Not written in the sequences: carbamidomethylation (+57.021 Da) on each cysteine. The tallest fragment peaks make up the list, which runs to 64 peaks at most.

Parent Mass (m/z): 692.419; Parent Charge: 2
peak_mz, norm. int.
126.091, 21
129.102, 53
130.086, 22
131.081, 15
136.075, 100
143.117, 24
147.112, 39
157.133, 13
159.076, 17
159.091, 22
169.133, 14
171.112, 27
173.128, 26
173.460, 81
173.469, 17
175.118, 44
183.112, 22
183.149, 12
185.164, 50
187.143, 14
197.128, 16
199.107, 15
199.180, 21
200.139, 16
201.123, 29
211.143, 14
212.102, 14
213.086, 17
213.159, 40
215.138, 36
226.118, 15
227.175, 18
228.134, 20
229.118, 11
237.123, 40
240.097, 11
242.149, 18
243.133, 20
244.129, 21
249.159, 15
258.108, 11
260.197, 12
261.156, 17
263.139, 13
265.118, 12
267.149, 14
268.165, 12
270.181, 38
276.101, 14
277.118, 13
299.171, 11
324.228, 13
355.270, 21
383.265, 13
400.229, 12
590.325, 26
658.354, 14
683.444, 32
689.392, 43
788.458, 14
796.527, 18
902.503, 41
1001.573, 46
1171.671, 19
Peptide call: VLGIVNVVGSSIAR
ID confidence: 0.99
Mods: none | Bonds covered: 8 of 13 | Precursor neutral mass: 1382.823 Da | Order taken from the database: V1-L2, G9-A13
Fragment annotation: 175.12 y1; 185.16 a2; 213.16 b2; 226.12 int(VGS-H2O); 244.13 int(VGS); 270.18 b3; 355.27 a4; 383.27 b4; 590.33 y6; 689.39 y7; 788.46 y8; 902.50 y9; 1001.57 y10; 1171.67 y12

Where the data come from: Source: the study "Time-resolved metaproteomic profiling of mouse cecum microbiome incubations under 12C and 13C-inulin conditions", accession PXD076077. The digest was prepared with trypsin. Fragment spectra were generated by HCD and measured on Orbitrap Fusion.